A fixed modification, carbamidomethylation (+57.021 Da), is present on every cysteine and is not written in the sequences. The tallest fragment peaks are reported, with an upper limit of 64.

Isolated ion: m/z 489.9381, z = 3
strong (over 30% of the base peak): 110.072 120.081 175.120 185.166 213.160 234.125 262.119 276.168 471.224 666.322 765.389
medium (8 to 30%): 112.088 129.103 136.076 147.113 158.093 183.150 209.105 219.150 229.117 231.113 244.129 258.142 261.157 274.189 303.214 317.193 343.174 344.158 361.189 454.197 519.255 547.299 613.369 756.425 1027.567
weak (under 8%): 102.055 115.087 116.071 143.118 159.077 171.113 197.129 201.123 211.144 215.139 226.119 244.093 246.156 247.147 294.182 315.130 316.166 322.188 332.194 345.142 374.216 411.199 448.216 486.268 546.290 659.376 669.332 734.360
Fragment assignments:
147.11	y1
546.29	y5
659.38	y6
756.43	y7
209.11	b2
322.19	b3
129.10	y1-H2O
201.12	y2-NH3
547.30	b6-H2O
102.06	E immonium
110.07	H immonium
120.08	F immonium
What it could be:
1) AHIAATFPLEQAAK (90%)
Mods: none; Formula: C67H106N18O19; Monoisotopic mass: 1466.7882 Da; Precursor error: +2.9 ppm; Bonds covered: 6 of 13; Source protein: Quinone oxidoreductase 1 (qorA7, A0ABY3YZH9); Position in protein: 297-310; Residues the ladder does not order: A1-H2, A4-F7, E10-A13

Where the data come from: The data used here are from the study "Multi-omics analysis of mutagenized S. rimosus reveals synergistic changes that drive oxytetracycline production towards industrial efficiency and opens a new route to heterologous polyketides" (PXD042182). Species sampled: Streptomyces rimosus subsp. rimosus. Glass-bead lysis in ammonium bicarbonate, trifluoroethanol, DTT/iodoacetamide, trypsin digestion, SepPak cleanup; nanoLC C18 67 min gradient on Q Exactive Plus, data-dependent top 10 HCD; MaxQuant label-free quantification. Sample conditions: material: cells. The sample was digested using trypsin. Where isotope peaks gave a fragment's charge, it was converted to its singly charged m/z.